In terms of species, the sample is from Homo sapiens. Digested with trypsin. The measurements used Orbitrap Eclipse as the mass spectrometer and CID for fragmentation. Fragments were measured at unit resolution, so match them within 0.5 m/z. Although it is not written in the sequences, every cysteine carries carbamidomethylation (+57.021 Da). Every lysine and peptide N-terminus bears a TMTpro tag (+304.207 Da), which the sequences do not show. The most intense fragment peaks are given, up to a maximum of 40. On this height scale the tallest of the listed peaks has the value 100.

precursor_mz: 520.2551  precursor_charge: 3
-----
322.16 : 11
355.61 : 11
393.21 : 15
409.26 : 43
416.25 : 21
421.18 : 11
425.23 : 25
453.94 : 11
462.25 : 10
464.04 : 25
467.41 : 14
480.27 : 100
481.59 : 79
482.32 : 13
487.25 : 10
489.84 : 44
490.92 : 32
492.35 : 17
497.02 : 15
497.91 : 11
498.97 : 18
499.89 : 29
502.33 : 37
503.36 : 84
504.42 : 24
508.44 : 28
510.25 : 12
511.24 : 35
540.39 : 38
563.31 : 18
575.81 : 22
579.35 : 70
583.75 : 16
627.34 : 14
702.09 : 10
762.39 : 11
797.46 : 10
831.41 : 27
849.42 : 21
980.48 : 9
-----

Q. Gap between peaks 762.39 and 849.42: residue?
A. The gap equals 87.03 and corresponds to serine (S), which has a residue mass of 87.03.

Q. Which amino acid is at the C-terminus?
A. Arginine [R].

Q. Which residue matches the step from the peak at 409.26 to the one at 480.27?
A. The match is alanine (A): gap 71.01, residue mass 71.04.

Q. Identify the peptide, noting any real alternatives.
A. {"QAEESMVASM[+15.9949]R": "confident"}

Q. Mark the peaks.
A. y4 (480.27) | y5 (579.35) | y3 (409.26) | b7++ (540.39) | b5++ (425.23) | y8++ (464.04) | b8++ (575.81) | b5 (849.42) | b5-H2O++ (416.25) | y6++ (355.61) | y2 (322.16) | b4 (762.39) | y4-H2O (462.25) | y7 (797.46) | b6 (980.48)

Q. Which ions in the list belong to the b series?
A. b4, b5, b6, b7 and b8.

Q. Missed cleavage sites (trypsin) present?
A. The peptide contains none.